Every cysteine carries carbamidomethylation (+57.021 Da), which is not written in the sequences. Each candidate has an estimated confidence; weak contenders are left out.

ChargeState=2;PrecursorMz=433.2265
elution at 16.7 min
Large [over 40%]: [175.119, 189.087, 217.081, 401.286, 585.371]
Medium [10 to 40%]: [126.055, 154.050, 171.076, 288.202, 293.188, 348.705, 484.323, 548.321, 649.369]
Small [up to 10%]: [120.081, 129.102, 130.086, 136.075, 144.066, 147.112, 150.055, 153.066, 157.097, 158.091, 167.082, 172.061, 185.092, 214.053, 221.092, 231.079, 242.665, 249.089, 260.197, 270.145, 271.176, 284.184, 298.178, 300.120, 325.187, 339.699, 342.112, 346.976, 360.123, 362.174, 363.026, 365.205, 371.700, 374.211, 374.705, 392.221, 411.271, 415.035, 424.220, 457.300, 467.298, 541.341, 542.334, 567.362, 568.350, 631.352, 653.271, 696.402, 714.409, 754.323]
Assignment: SETM[+15.9949]ILR (99%)
Explained intensity: 65%
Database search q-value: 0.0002
Neutral mass: 864.438 Da
Matched peaks:
175.119 → y1+
288.202 → y2+
401.286 → y3+
548.321 → y4+
649.369 → y5+
325.187 → y5++
217.081 → b2+
158.091 → y1-NH3+
271.176 → y2-NH3+
484.323 → y4-CH4SO+
585.371 → y5-CH4SO+
293.188 → y5-CH4SO++
714.409 → y6-CH4SO+
300.120 → b3-H2O+
189.087 → a2+
424.220 → prec-H2O++
231.079 → internal TM[+15.9949]-H2O
249.089 → internal TM[+15.9949]
362.174 → internal TM[+15.9949]I
374.211 → internal M[+15.9949]IL

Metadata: Cleaved with trypsin. How were the spectra acquired? On Q Exactive, using HCD.